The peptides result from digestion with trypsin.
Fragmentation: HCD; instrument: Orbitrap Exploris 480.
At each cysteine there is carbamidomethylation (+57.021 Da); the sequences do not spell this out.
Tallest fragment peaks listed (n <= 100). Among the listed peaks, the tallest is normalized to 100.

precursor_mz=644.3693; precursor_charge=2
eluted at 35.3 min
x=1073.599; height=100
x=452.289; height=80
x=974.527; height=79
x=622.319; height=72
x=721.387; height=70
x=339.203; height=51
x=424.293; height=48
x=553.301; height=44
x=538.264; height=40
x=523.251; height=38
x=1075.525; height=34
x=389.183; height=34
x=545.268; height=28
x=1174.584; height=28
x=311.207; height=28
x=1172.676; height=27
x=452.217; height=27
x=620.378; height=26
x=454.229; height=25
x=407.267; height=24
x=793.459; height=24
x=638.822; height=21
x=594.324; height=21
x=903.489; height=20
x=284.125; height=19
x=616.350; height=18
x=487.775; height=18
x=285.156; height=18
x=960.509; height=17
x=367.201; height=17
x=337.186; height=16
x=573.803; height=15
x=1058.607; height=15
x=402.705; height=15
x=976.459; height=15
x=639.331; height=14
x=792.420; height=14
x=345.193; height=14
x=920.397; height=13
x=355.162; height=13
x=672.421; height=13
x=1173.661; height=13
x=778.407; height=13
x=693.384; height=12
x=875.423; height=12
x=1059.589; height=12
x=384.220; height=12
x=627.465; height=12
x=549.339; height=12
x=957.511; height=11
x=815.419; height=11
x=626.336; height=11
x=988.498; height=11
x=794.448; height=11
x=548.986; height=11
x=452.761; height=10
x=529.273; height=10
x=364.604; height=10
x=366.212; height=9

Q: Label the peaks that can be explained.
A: 339.203 = b4+; 452.289 = b5+; 549.339 = b6+; 620.378 = b7+; 903.489 = b10+; 974.527 = b11+; 1073.599 = b12+; 1172.676 = b13+; 553.301 = y6-H2O+; 721.387 = y8-H2O+; 311.207 = a4+; 424.293 = a5+; 284.125 = int PAD; 337.186 = int PAPA; 355.162 = int APAD; 452.217 = int PAPAD; 454.229 = int PADAV; 523.251 = int PAPADA

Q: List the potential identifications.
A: AGPLLPAPADAVVP
Assignment confidence: confident
Other candidates: none

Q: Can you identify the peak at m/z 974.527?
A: The annotation at m/z 974.527 is b11+, which stands for the first 11 residues (AGPLLPAPADA), charge 1+.

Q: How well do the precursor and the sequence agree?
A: That is an error of +0.5 ppm, since the calculated m/z is 644.3690.

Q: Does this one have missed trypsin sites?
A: There are none.

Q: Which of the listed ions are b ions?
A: b4, b5, b6, b7, b10, b11, b12 and b13.